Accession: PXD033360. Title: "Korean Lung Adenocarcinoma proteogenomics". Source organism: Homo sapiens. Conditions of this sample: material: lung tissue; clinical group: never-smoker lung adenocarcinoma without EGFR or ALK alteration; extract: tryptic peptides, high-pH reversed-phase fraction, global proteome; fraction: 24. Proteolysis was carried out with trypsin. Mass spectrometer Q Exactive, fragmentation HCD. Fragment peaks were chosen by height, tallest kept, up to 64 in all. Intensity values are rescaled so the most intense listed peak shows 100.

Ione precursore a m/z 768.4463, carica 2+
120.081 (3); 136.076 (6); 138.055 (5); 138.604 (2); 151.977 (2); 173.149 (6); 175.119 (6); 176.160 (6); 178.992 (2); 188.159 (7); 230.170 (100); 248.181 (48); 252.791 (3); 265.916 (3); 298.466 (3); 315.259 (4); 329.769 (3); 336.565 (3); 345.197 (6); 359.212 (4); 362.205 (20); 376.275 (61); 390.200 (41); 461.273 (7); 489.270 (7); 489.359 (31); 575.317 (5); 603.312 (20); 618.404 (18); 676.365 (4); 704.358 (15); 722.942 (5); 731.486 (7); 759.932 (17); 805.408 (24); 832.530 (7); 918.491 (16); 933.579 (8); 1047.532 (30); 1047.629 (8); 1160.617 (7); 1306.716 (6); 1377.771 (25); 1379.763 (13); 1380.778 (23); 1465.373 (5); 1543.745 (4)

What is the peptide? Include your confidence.
(tmt)-C(cam)VNTTLQ(deam)IK(tmt)
Confidence: confident

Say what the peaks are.
230.17 intact tag | 362.21 a1 | 376.28 y1 | 390.20 b1 | 461.27 a2 | 489.27 b2 | 489.36 y2 | 575.32 a3 | 603.31 b3 | 618.40 y3 | 676.37 a4 | 704.36 b4 | 731.49 y4 | 759.93 parent-NH3²⁺ | 805.41 b5 | 832.53 y5 | 918.49 b6 | 933.58 y6 | 1047.53 b7 | 1047.63 y7 | 1160.62 b8

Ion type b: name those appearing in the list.
b1, b2, b3, b4, b5, b6, b7 and b8.

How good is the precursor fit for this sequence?
The calculated m/z equals 768.4470; accordingly, the error equals -0.9 ppm.